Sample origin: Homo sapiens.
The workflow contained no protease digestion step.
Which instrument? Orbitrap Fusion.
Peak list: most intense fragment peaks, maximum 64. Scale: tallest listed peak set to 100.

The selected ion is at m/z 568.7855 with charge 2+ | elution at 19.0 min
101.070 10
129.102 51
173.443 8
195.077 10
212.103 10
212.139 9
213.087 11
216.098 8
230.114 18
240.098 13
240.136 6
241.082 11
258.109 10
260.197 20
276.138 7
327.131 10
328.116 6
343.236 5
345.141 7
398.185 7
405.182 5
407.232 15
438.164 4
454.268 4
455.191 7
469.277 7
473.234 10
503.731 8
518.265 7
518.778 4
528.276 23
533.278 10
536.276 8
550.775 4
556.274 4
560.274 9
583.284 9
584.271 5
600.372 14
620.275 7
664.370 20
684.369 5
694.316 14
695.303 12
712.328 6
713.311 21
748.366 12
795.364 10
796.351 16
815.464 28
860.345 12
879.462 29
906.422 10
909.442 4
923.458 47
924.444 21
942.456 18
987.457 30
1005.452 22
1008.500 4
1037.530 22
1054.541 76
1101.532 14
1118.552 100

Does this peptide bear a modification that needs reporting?
Yes. To report: oxidation on M7.

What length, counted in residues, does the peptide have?
Length: 9 residues.

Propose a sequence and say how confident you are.
QESQKEM[Oxidation]KL - 0.99

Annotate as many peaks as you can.
260.197 = y2, 407.232 = y3, 536.276 = y4, 664.370 = y5, 879.462 = y7, 1008.500 = y8, 258.109 = b2, 345.141 = b3, 343.236 = y3-CH4SO, 518.265 = y4-H2O, 600.372 = y5-CH4SO, 815.464 = y7-CH4SO, 240.098 = b2-H2O, 241.082 = b2-NH3, 327.131 = b3-H2O, 328.116 = b3-NH3, 455.191 = b4-H2O, 583.284 = b5-H2O, 584.271 = b5-NH3, 712.328 = b6-H2O, 713.311 = b6-NH3, 860.345 = b7-NH3, 987.457 = b8-H2O, 101.070 = a1, 230.114 = a2, 560.274 = parent-NH3++, 405.182 = int KEM[Oxidation], 473.234 = int ESQK, 533.278 = int KEM[Oxidation]K